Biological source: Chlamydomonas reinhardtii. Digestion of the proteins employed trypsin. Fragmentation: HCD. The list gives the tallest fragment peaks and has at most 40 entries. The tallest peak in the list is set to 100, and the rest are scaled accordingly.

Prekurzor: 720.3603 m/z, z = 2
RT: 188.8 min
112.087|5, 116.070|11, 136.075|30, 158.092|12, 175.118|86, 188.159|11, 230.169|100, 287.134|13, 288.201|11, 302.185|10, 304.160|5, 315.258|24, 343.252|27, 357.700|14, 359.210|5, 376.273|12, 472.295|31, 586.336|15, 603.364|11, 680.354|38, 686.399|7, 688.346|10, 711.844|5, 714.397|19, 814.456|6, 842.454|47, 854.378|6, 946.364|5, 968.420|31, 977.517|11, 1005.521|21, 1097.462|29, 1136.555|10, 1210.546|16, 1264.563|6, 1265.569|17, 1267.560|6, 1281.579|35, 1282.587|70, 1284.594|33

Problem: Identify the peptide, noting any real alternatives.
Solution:
#1 (tmt)-IENQQYMER 0.99

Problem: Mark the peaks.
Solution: y1 +R at 175.118; y2 +E at 304.160; y6 at 854.378; y7 +N at 968.420; y8 +E at 1097.462; b1 +(tmt)-I at 343.252; b2 +E at 472.295; b3 +N at 586.336; b4 +Q at 714.397; b5 +Q at 842.454; b6 +Y at 1005.521; b7 +M at 1136.555; y1-NH3 at 158.092; y2-NH3 at 287.134; a1 at 315.258; a4 at 686.399; a5 at 814.456; a6 at 977.517; parent-NH3^2+ at 711.844; Imm-R-NH3 at 112.087; Imm-Y at 136.075; whole tag at 230.169

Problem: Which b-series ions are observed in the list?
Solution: b1, b2, b3, b4, b5, b6 and b7.